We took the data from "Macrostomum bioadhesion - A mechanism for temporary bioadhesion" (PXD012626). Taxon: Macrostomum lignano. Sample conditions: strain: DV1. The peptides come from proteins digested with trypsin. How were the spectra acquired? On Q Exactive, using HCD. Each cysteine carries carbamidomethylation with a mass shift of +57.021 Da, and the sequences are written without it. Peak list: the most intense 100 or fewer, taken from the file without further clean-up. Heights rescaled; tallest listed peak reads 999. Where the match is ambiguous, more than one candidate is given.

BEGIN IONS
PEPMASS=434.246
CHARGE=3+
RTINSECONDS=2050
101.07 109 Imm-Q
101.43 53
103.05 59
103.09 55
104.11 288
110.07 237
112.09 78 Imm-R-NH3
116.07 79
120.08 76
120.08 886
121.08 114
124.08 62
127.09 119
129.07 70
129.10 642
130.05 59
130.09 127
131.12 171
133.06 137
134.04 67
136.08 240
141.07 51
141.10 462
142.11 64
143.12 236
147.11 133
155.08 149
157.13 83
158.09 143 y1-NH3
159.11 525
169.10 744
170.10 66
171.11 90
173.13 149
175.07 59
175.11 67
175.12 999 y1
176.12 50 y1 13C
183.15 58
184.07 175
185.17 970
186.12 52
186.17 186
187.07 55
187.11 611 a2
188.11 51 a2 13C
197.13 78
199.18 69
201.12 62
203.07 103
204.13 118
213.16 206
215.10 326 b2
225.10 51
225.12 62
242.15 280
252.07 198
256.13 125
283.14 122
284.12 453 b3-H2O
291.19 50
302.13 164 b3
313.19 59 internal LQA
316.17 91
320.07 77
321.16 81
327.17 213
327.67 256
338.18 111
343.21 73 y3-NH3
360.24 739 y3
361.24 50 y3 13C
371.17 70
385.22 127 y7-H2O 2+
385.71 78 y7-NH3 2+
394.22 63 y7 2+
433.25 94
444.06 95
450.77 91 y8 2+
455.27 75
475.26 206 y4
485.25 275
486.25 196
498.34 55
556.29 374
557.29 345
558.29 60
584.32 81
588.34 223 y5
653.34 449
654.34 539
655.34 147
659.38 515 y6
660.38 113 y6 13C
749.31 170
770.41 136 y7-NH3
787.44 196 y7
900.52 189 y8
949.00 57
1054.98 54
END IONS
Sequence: VDSVLQAIDGKR
Reliability: 99%
PTMs: none | Chemical formula: C55H97N17O19 | Calculated monoisotopic mass: 1299.7147 Da | Matched intensity: 30% | Bond coverage: 9 of 11 | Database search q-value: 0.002 | Specificity: one end was not made by the enzyme | Residues the ladder does not order: V1-D2, G10-K11